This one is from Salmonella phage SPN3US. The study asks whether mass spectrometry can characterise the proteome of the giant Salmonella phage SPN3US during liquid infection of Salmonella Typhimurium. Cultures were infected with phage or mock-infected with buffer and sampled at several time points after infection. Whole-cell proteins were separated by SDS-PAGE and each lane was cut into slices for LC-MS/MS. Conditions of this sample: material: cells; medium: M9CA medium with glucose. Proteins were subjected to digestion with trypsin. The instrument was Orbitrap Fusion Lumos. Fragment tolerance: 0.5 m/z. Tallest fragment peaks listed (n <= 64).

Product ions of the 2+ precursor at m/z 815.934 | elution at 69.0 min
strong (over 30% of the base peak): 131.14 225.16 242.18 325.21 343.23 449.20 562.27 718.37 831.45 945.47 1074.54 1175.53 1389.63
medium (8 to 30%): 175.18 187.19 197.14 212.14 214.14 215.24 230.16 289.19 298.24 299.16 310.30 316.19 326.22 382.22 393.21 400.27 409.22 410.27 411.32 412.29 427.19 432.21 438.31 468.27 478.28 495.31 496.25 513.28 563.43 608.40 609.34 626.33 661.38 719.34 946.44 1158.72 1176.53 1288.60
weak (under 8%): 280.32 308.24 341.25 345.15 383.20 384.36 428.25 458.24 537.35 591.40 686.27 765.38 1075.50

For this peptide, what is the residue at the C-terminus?
Arginine, i.e. R.

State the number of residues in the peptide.
15 residues in total.

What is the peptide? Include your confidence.
LQTITENLGVIC[+57.0215]GGR (confidence 0.99)

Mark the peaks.
y1+ at 175.18, a2+ or y2-H2O+ at 214.14, b2-NH3+ at 225.16, b2+ at 242.18, y3+ at 289.19, b3-H2O+ at 325.21, b3+ at 343.23, y4-NH3+ at 432.21, b4-H2O+ at 438.31, y4+ at 449.20, y5+ at 562.27, y5+ 13C at 563.43, y6+ at 661.38, y7+ at 718.37, y7+ 13C at 719.34, y8+ at 831.45, y9+ at 945.47, y9+ 13C at 946.44, y10+ at 1074.54, y10+ 13C at 1075.50, y11+ at 1175.53, y11+ 13C at 1176.53, y12+ at 1288.60, y13+ at 1389.63